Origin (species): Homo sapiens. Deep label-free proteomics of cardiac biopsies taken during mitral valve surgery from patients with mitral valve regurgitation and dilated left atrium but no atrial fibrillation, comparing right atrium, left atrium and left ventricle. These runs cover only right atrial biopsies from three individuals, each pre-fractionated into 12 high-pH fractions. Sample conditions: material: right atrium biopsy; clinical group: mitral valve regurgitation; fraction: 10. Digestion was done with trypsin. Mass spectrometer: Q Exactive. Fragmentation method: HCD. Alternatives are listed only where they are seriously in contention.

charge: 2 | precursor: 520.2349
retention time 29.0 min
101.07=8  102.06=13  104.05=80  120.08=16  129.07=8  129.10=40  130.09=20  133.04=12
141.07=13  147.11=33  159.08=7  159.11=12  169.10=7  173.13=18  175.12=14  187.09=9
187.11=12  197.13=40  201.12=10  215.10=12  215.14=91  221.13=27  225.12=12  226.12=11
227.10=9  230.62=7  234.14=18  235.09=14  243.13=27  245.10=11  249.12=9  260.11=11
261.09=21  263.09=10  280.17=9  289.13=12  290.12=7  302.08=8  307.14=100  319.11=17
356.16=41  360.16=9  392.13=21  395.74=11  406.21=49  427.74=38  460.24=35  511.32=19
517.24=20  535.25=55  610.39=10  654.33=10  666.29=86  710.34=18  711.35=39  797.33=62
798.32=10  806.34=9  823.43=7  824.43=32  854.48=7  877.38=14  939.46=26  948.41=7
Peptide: ELMMEVC(+57.02)K
Confidence: confident
Competing matches: none close
Theoretical neutral mass: 1038.4548 Da
Mass error: +0.4 ppm
Matched intensity: 58%
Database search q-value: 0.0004
Species: Homo sapiens
Precursor neutral mass: 1038.455 Da
Stretches of unproven order: E1-L2
Fragment matches: 307.14 = y2+, 215.14 = a2+, 666.29 = y5+, 104.05 = imm M, 797.33 = y6+, 535.25 = y4+, 406.21 = y3+, 356.16 = b3-H2O+, 129.10 = y1-H2O+, 147.11 = y1+, 243.13 = b2+, 392.13 = internal MME, 261.09 = internal ME, 517.24 = y4-H2O+, 130.09 = y1-NH3+, 235.09 = internal MM-CO, 102.06 = a1+, 289.13 = y2-H2O+, 133.04 = imm C(cam), 225.12 = b2-H2O+, 260.11 = internal VC(+57.02), 263.09 = internal MM, 360.16 = internal MEV, 290.12 = y2-NH3+